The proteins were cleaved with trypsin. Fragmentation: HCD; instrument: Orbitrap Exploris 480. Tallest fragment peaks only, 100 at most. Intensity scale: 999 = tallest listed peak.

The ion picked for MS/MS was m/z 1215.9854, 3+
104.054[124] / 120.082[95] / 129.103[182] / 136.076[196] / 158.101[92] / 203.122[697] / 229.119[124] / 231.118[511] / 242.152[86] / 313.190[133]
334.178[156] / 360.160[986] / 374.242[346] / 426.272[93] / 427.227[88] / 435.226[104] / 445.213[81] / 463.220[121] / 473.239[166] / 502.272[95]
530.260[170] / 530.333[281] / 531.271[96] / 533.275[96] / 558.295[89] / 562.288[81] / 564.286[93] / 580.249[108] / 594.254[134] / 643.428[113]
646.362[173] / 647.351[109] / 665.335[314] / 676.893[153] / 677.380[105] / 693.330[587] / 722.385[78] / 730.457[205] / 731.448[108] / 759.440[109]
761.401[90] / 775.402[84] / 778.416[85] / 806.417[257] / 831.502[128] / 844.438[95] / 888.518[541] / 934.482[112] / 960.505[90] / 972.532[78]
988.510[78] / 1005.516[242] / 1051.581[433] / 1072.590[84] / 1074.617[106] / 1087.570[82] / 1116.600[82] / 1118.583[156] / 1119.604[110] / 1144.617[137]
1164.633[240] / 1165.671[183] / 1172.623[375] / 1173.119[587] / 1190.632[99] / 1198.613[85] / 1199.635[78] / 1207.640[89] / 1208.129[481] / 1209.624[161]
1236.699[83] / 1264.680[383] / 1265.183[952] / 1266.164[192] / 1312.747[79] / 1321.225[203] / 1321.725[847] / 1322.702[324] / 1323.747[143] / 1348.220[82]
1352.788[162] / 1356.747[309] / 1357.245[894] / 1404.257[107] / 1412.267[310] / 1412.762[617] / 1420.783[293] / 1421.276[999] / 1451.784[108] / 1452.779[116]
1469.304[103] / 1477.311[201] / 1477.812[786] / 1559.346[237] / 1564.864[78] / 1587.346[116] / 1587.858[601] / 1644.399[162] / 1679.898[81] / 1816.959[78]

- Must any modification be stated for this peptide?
  No.

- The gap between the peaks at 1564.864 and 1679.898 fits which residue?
  Gap 115.034: aspartate (D), residue mass 115.027.

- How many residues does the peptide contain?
  Peptide length = 35 residues.

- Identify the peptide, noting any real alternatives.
  MVELGYIQAILAGNALATHDIESALYGTSLGVNIK
How sure: 0.99

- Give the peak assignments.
  374.242 = y3, 530.333 = y5, 643.428 = y6, 730.457 = y7, 831.502 = y8, 888.518 = y9, 1051.581 = y10, 1451.784 = y14, 1564.864 = y15, 1679.898 = y16, 1816.959 = y17, 1172.623 = y23^2, 1208.129 = y24^2, 1264.680 = y25^2, 1321.225 = y26^2, 1356.747 = y27^2, 1420.783 = y28^2, 1477.311 = y29^2, 1587.346 = y31^2, 231.118 = b2, 360.160 = b3, 473.239 = b4, 530.260 = b5, 693.330 = b6, 806.417 = b7, 934.482 = b8, 1005.516 = b9, 1118.583 = b10, 129.103 = y1-H2O, 1199.635 = y24-NH3^2, 1348.220 = y27-NH3^2, 1412.267 = y28-NH3^2, 203.122 = a2, 502.272 = a5, 665.335 = a6, 229.119 = internal VE, 242.152 = internal IQ, 313.190 = internal IQA, 334.178 = internal LGY, 426.272 = internal IQAI, 435.226 = internal SALY, 463.220 = internal ELGY, 104.054 = immonium M, 136.076 = immonium Y, 1173.119 = y23^2+i, 1265.183 = y25^2+i, 1357.245 = y27^2+i, 1412.762 = y28-NH3^2+i, 1452.779 = y14+i

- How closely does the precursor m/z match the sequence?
  The calculated m/z comes out at 1215.9781, for an error of +6.0 ppm.

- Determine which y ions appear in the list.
  y3, y5, y6, y7, y8, y9, y10, y14, y15, y16, y17, y23, y24, y25, y26, y27, y28, y29 and y31.

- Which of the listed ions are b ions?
  b2, b3, b4, b5, b6, b7, b8, b9 and b10.